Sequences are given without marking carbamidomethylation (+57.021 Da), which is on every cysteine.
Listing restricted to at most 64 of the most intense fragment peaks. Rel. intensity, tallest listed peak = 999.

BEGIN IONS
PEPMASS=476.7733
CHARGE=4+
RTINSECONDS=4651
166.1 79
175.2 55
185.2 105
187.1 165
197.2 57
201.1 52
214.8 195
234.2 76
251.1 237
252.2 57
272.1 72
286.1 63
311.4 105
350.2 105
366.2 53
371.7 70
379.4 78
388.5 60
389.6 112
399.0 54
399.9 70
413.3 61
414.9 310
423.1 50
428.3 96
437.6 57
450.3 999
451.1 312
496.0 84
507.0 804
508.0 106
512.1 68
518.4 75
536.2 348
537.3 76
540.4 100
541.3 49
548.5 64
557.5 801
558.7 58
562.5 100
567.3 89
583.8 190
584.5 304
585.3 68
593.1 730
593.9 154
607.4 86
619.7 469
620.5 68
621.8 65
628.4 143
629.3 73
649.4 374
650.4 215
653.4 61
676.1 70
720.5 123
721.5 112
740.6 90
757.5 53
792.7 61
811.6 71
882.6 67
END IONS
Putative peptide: IHVADIAATLAASIERPR
Chance of being right: 0.99
Not ruled out: none found
Mods: none
Theoretical neutral mass: 1903.0639 Da
Share of listed intensity explained: 58%
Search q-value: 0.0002
Protein match: SDR family oxidoreductase (KEC54_13385, A0AAX3WM22)
Annotation: y1 (175.2) | y2 (272.1) | y3 (428.3) | y3++ (214.8) | y6 (757.5) | y7++ (414.9) | y8++ (450.3) | y9++ (507.0) | y11++ (593.1) | y12++ (628.4) | b2 (251.1) | b3 (350.2) | b5 (536.2) | b6 (649.4) | b7 (720.5) | y4-NH3 (540.4) | y5-NH3 (653.4) | y11-H2O++ (583.8) | b5-H2O (518.4) | y10++ or y4 (557.5) | b5 isotope (537.3)

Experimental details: Organism: Methylorubrum extorquens PA1. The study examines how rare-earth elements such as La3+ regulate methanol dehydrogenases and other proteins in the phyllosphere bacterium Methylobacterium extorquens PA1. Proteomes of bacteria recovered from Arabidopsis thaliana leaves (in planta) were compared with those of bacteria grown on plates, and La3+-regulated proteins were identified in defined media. Conditions of this sample: strain: PA1; material: bacterial cells. The digestion used trypsin. Acquired on Orbitrap Fusion with HCD. Fragment m/z values are accurate only to about 0.5.